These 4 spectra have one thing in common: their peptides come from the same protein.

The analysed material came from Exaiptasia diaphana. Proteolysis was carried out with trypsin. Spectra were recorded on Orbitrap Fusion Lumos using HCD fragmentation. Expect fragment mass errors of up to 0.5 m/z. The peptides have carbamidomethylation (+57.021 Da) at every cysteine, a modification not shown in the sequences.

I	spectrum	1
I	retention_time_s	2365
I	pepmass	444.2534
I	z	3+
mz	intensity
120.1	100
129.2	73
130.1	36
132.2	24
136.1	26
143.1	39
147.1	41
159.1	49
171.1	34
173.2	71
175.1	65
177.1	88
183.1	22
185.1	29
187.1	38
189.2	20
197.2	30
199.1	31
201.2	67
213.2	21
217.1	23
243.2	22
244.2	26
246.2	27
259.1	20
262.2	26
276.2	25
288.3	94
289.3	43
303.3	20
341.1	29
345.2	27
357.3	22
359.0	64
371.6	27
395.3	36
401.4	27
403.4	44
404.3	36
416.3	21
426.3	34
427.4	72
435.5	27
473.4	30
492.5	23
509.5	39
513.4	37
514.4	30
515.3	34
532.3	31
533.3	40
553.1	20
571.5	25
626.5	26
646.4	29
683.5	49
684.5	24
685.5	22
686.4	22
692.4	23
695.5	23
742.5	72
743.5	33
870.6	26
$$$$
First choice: ISIFQGPDGLKR
Probability correct: 99%
Lower-ranked matches: -
Peak identities: immonium F at 120.1; a2 at 173.2; y1 at 175.1; b2-H2O at 183.1; b2 at 201.2; y2 at 303.3; y3 at 416.3; y4 at 473.4; y9^2 at 509.5; b5-H2O or y5-NH3 at 571.5; b6 at 646.4; y7 at 742.5; y8 at 870.6

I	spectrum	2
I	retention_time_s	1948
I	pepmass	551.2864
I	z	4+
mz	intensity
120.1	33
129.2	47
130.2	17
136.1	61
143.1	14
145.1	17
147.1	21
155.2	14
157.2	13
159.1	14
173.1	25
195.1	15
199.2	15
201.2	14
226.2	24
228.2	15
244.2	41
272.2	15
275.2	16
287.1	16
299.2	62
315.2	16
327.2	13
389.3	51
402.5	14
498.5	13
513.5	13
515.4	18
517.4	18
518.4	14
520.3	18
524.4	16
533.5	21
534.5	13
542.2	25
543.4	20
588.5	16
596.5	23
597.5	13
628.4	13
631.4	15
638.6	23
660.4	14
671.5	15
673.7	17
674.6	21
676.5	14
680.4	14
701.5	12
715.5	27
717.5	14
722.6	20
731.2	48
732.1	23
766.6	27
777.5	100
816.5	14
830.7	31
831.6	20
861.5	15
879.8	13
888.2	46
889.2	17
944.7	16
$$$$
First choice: ATAAINEANADTDKAEEIVKK
Probability correct: 99%
Lower-ranked matches: -
Peak identities: y1-H2O at 129.2; a2 at 145.1; y1 at 147.1; b2-H2O at 155.2; b2 at 173.1; b3-H2O at 226.2; b3 at 244.2; y2 at 275.2; b4 at 315.2; b6 at 542.2; y11^2 at 638.6; b7 at 671.5; y13^2 at 731.2; y14^2 at 766.6; y7 at 816.5; y15^2 at 830.7; y16^2 at 888.2; y8 or y17^2 at 944.7

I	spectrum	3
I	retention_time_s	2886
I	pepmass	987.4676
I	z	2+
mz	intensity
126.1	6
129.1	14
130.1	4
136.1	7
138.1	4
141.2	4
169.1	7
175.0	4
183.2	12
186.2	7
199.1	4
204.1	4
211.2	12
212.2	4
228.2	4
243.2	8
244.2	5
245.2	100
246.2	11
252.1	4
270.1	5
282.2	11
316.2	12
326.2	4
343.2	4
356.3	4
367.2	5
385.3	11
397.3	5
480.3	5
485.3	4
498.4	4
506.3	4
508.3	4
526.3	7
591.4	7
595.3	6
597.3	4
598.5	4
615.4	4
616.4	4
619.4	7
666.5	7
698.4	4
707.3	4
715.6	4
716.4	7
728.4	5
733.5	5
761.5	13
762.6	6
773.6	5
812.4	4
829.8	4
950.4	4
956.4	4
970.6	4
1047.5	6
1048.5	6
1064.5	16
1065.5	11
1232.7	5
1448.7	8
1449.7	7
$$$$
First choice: KVDYINGCNPATDPLAPE
Probability correct: 99%
Lower-ranked matches: -
Peak identities: immonium Y at 136.1; b2-NH3 at 211.2; b2 at 228.2; y2 at 245.2; y3 at 316.2; b3-NH3 at 326.2; b3 at 343.2; b4 at 506.3; y5-H2O at 508.3; y5 at 526.3; a5 at 591.4; b5 at 619.4; b6-NH3 at 716.4; b6 at 733.5; b8 at 950.4; b9-NH3 at 1047.5; b9 at 1064.5; b9 iso1 at 1065.5; b11 at 1232.7; b13 at 1448.7; b13 iso1 at 1449.7

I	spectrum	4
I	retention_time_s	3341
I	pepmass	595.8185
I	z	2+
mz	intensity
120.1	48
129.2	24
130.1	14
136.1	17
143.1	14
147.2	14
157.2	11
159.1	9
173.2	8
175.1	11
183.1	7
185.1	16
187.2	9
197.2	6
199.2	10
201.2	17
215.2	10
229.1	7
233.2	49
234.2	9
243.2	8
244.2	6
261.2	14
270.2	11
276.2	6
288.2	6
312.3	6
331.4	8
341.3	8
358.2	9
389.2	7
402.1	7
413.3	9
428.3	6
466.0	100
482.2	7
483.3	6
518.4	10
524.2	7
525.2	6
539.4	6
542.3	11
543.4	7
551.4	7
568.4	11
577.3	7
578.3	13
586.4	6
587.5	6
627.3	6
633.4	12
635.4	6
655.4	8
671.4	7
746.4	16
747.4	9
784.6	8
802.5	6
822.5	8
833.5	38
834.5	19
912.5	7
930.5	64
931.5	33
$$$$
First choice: LFPSIDELEK
Probability correct: 99%
Lower-ranked matches: -
Peak identities: immonium F at 120.1; y1-H2O at 129.2; y1 at 147.2; a2 at 233.2; b2-H2O at 243.2; b2 at 261.2; y2 at 276.2; b3 at 358.2; y3 at 389.2; y8^2 at 466.0; y4 at 518.4; y9^2 at 539.4; y5 at 633.4; b6-H2O at 655.4; y6 at 746.4; y6 iso1 at 747.4; b7 at 802.5; y7 at 833.5; y7 iso1 at 834.5; y8-H2O at 912.5; y8 at 930.5; y8 iso1 at 931.5

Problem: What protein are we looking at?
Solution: Laminin subunit beta-1 (A0A913YM85).